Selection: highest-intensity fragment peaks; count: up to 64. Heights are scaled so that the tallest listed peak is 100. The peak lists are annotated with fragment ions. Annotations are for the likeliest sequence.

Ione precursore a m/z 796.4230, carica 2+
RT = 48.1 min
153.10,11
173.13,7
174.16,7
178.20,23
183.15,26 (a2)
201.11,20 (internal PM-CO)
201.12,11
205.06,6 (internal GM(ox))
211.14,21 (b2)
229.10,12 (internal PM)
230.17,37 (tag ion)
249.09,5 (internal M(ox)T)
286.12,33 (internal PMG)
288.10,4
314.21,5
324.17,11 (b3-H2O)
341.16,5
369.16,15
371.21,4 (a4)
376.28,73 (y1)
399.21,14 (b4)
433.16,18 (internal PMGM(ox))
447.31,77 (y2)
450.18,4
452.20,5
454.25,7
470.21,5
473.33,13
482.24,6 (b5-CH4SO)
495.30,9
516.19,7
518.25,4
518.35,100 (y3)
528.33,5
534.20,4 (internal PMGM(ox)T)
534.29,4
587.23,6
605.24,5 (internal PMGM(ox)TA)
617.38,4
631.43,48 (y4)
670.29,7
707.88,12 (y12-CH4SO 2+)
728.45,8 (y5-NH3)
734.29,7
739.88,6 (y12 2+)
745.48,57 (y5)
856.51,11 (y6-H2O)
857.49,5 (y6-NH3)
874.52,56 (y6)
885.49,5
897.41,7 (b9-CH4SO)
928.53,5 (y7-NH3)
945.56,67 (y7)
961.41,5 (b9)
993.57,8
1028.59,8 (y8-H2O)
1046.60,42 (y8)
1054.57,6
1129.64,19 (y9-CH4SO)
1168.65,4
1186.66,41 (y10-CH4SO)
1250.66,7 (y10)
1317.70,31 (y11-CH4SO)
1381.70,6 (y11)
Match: LPMGM(ox)TAENLAAK(tmt) [99%]
Mods: oxidation on M5 and a TMT 6/10/11-plex tag on K13
Molecular formula: C65[13C]4H119N16[15N]O21S2
Theoretical neutral mass: 1590.8312 Da
Mass error: +0.1 ppm
Cleavages seen: 12 of 12
Protein's organism: Mus musculus
Order not shown by the fragments: none

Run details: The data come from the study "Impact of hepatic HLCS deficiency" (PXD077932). The sample is from Mus musculus. Recorded for this sample: run type: fraction series; material: liver; genotype: Hlcs floxed; time: 24 h fasted; tmt mix: eGFP-injected control and iCre-injected Hlcs liver knockout; fraction: 16. The proteins had been digested by trypsin. Peptides were fragmented with HCD and the spectra were recorded on Orbitrap Fusion Lumos.